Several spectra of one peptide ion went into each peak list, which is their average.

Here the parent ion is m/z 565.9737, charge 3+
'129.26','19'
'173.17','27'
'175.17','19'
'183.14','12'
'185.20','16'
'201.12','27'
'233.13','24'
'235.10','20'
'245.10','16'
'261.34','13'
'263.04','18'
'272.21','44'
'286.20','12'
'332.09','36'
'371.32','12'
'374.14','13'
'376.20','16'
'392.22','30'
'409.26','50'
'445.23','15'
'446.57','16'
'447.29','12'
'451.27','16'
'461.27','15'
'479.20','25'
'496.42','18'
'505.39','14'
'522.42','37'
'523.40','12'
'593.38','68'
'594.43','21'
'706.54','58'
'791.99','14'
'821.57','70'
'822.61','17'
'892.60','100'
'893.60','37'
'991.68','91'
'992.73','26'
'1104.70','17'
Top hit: LSEDFIVADIAIHPR, probability 0.99
Modified residues: none
Molecular formula: C77H122N20O23
Calculated mass: 1694.8992 Da
Bonds covered: 13 of 14
Order not fixed by the main ion series: E3-D4
Peak annotations:
'129.26','19' <?>
'173.17','27' <a2>
'175.17','19' <y1>
'183.14','12' <b2-H2O>
'185.20','16' <?>
'201.12','27' <b2>
'233.13','24' <?>
'235.10','20' <?>
'245.10','16' <?>
'261.34','13' <?>
'263.04','18' <?>
'272.21','44' <y2>
'286.20','12' <?>
'332.09','36' <?>
'371.32','12' <?>
'374.14','13' <?>
'376.20','16' <?>
'392.22','30' <y3-NH3>
'409.26','50' <y3>
'445.23','15' <b4>
'446.57','16' <?>
'447.29','12' <?>
'451.27','16' <?>
'461.27','15' <?>
'479.20','25' <?>
'496.42','18' <y9++>
'505.39','14' <y4-NH3>
'522.42','37' <y4>
'523.40','12' <y4 13C>
'593.38','68' <y5>
'594.43','21' <y5 13C>
'706.54','58' <y6>
'791.99','14' <y14++>
'821.57','70' <y7>
'822.61','17' <y7 13C>
'892.60','100' <y8>
'893.60','37' <y8 13C>
'991.68','91' <y9>
'992.73','26' <y9 13C>
'1104.70','17' <y10>

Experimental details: Sample organism: Zea mays. These are HCD spectra. Fragments were measured at unit resolution, so match them within 0.5 m/z.